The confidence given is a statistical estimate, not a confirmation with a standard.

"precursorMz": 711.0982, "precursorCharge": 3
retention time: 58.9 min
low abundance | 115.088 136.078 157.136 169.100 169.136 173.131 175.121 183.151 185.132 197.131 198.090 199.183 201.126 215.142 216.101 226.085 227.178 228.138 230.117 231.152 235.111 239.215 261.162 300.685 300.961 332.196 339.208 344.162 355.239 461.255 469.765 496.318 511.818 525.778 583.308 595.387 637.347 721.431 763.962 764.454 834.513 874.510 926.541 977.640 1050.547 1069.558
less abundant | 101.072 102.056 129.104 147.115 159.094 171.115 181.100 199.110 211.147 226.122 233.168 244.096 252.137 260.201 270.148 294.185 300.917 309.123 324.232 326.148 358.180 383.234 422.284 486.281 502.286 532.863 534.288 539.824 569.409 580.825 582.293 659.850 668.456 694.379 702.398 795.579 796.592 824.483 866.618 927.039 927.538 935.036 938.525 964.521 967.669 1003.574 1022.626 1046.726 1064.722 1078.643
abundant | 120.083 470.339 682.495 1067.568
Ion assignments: Q immonium (101.07); E immonium (102.06); y1-H2O (129.10); y1 (147.12); PTA-H2O internal (252.14); y2 (260.20); PTA internal (270.15); PLL internal (324.23); PQL internal (339.21); PTAI internal (383.23); b4-CH4SO (422.28); b8-NH3++ (461.26); b8++ (469.77); y4 (470.34); b4 (486.28); PTAII internal (496.32); b9-NH3++ (525.78); y10++ (532.86); b9++ (534.29); y5 (569.41); PQLNE internal (582.29); PTAIIV internal (595.39); b12-H2O++ (659.85); y6 (682.50); y7 (795.58); b7 (824.48); y8 (866.62); b17-H2O++ (927.54); b8 (938.53); y9 (967.67); b9-CH4SO (1003.57); b9-NH3 (1050.55); y10 (1064.72); b9 (1067.57)
Assignment: KPLM[Oxidation]PQLNEPTAIIVPLLK
Probability: 99%
Modified residues: oxidation on M4 | Elemental formula: C99H171N23O26S | Calculated mass: 2130.2486 Da | Protein's organism: Leuconostoc gelidum | Neutral mass: 2130.273 Da | Order not fixed by the main ion series: K1-M4, P5-L7, P16-L17
Likely co-fragmented peptide: QSQPFLNLTVFK, 2+, precursor 711.40. Ions: b2 (216.10); y2 (294.19); b3 (344.16); y6 (721.43); y7 (834.51); y9 (1078.64)

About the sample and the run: Experimental condition: material: bacterial cells; medium: meat simulation medium; time: exponential growth phase. Protease: trypsin. Fragmentation was carried out by HCD, with Q Exactive HF-X as the instrument.